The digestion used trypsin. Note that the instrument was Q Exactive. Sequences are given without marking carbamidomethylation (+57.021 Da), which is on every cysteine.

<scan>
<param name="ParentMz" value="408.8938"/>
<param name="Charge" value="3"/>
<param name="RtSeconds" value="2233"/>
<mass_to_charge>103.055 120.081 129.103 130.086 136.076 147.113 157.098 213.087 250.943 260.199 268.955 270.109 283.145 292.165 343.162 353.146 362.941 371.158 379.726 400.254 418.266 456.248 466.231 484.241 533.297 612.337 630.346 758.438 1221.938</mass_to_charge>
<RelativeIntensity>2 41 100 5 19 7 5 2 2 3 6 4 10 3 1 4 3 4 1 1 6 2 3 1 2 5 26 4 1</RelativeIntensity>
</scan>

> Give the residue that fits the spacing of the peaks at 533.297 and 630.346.
The peaks are 97.049 apart, matching proline (P) with residue mass 97.053.

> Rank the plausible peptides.
- GVFYKPDGTLK (99%)

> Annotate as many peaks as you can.
129.103  a2+
120.081  immonium F
630.346  y6+
136.076  immonium Y
147.113  y1+
418.266  y4+
157.098  b2+
130.086  y1-NH3+
612.337  y6-H2O+
371.158  internal-PDGT
758.438  y7+
270.109  internal-PDG
292.165  internal-YK
260.199  y2+
533.297  y5+
213.087  internal-PD
484.241  internal-PDGTL
379.726  y7++
400.254  y4-H2O+

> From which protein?
Dicarboxylate/amino acid:cation symporter (HMPREF9195_02032, A0AA87NQA9, Treponema medium), residues 383 to 393.